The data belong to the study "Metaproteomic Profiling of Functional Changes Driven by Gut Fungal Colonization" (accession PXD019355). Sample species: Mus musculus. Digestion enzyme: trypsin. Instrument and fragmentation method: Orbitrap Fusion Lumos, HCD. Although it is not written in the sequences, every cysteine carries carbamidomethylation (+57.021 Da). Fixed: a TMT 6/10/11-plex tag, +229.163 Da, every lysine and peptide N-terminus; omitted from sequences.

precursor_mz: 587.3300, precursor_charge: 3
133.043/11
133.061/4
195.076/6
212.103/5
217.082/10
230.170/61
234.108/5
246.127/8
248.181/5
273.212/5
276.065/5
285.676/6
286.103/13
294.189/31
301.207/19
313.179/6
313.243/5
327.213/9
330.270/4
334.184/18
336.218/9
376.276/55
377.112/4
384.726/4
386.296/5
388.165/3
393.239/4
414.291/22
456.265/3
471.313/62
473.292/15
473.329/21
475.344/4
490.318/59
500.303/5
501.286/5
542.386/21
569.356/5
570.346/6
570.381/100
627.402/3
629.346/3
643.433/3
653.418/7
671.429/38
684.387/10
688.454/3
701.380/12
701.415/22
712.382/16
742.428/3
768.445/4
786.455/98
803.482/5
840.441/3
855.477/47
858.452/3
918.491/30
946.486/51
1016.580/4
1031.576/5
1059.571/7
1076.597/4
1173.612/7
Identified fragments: immonium C(cam) = 133.04; int NP = 212.10; int TD = 217.08; whole tag = 230.17; a1 = 273.21; int DC = 276.07; y3-NH3++ = 285.68; y3++ = 294.19; b1 = 301.21; y1 = 376.28; int TDC = 377.11; a2 = 386.30; int CLN = 388.17; b2 = 414.29; b3 = 471.31; y2-NH3 = 473.29; y2 = 490.32; a4 = 542.39; y3-NH3 = 570.35; b4 = 570.38; a5 = 643.43; b5-H2O = 653.42; b5 = 671.43; y4-NH3 = 684.39; y4 = 701.42; b6-H2O = 768.45; b6 = 786.46; a7 = 918.49; b7 = 946.49; a8 = 1031.58; b8 = 1059.57; b9 = 1173.61
Leading candidate: ALGVTDCLNPNK
How sure: 0.99
Mods: only the fixed ones; Calculated monoisotopic mass: 1758.9704 Da; Intensity explained: 76%; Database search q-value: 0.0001